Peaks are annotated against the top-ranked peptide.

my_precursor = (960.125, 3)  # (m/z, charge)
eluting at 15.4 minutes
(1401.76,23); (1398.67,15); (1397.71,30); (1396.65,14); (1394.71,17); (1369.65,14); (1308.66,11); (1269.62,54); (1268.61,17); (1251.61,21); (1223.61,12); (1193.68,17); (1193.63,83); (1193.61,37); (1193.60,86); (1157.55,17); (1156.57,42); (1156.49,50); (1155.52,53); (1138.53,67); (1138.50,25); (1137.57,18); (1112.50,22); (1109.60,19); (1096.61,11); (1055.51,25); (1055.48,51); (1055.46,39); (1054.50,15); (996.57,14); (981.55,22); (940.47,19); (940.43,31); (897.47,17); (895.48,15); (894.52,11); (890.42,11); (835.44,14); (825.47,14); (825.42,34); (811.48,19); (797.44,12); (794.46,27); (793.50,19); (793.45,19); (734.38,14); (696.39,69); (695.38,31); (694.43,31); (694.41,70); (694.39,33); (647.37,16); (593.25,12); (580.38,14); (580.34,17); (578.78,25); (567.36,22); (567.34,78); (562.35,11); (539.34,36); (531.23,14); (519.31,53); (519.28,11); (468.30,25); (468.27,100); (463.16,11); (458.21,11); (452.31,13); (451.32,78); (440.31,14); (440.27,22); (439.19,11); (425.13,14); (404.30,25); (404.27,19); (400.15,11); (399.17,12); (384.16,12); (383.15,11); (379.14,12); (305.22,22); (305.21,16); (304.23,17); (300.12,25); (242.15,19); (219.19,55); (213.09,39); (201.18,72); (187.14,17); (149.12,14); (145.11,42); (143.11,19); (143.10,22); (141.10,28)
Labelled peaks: 468.27 -> b1; 1193.63 -> y8; 451.32 -> y1; 567.34 -> b2; 694.41 -> y3; 696.39 -> b3; 1138.53 -> b7-18; 1269.62 -> b8; 1055.48 -> b6; 1156.57 -> b7; 539.34 -> a2; 825.42 -> b4; 1397.71 -> b9; 300.12 -> internal PDS; 981.55 -> y6; 440.27 -> a1; 1251.61 -> b8-18; 940.47 -> b5; 793.45 -> y4; 1394.71 -> y10; 580.34 -> y2; 797.44 -> a4; 562.35 -> y2-18; 1096.61 -> y7; 894.52 -> y5
Putative peptide: [iTRAQ8plex]-YVEEN[Deamidated]DTLQSSNPDSTVNEK[iTRAQ8plex]
Chance of being right: 0.98
Alternative assignments: nothing close
Modified residues: an iTRAQ 8-plex tag on the N-terminus, deamidation on N5 and an iTRAQ 8-plex tag on K20 | Calculated monoisotopic mass: 2877.3977 Da | Intensity explained: 39% | Taxon: Arachis hypogaea | Measured neutral mass: 2877.353 Da | Residues the ladder does not order: S11-N12

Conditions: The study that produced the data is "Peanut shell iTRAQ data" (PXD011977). Species: Arachis hypogaea. Recorded for this sample: run type: fraction series; material: shell; extract: high-pH reversed-phase peptide fraction; itraq channels: mixed treatment conditions. Digested with trypsin. Instrument for these spectra: TripleTOF 5600.